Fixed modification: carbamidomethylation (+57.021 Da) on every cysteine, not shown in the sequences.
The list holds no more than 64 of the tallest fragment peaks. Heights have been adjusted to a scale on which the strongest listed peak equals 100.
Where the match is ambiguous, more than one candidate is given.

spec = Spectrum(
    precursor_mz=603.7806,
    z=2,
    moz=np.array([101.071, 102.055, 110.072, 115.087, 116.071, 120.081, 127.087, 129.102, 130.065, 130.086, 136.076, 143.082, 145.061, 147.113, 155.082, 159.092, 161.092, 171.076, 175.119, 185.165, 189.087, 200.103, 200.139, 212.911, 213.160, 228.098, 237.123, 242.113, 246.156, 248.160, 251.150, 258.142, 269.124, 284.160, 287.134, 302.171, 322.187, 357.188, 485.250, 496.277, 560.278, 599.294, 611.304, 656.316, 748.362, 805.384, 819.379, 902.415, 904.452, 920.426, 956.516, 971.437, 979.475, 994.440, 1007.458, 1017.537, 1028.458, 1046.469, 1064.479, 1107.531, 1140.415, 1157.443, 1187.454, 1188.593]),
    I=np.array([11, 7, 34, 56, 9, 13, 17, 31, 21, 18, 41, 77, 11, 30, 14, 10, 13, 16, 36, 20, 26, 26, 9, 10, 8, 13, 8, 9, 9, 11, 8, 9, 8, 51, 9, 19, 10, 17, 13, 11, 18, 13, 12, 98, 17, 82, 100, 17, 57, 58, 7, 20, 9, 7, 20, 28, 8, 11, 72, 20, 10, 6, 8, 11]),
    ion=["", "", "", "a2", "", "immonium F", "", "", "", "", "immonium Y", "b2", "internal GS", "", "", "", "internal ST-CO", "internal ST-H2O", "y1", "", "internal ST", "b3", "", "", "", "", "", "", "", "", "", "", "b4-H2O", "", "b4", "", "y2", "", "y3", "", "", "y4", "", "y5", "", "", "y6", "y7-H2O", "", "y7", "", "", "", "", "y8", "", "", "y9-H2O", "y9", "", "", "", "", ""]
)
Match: AAGSTYGNYFR 99%
Calculated monoisotopic mass: 1205.5465 Da
Bond coverage: 9 of 10
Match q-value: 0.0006
From protein: Chorismate synthase (LOC104231760, A0A1U7WWY9)
Position in protein: 54-64
Measured neutral mass: 1205.547 Da
Cleavage: one end was not made by the enzyme
Stretches of unproven order: none

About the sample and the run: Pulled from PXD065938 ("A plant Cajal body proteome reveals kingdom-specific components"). The sample is from Nicotiana benthamiana. Sample details: material: leaf; extract: streptavidin-enriched biotinylated proteins; treatment: biotin labelling; method: Q Exactive HF, top7; pooled peak list. The sample was digested using trypsin. Processing: isotope clusters collapsed and converted to charge 1; other peaks left as measured.